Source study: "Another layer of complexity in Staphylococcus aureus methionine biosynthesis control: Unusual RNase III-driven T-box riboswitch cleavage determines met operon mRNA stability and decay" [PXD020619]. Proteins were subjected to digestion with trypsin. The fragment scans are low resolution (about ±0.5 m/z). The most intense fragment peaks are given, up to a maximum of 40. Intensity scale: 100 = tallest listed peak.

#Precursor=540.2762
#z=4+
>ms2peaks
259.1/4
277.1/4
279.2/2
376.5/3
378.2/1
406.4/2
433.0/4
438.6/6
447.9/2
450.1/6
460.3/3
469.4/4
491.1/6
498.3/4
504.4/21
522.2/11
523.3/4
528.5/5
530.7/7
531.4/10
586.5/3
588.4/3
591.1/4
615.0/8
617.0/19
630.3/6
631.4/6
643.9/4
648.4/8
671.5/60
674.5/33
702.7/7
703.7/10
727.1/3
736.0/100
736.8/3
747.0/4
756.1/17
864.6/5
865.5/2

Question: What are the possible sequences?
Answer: DNGTFIYDGDEPLLKPHVK (almost certain, 99%)

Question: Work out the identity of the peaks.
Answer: 259.1 (a3) | 504.4 (y13+++) | 522.2 (y9-H2O++ or y9-NH3++) | 588.4 (y10++) | 617.0 (y11++) | 630.3 (b6-H2O) | 648.4 (b6) | 671.5 (b18+++) | 674.5 (y12++) | 756.1 (y13++)

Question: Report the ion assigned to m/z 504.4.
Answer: For m/z 504.4, the assignment is y13+++: the last 13 residues (YDGDEPLLKPHVK), charge 3+.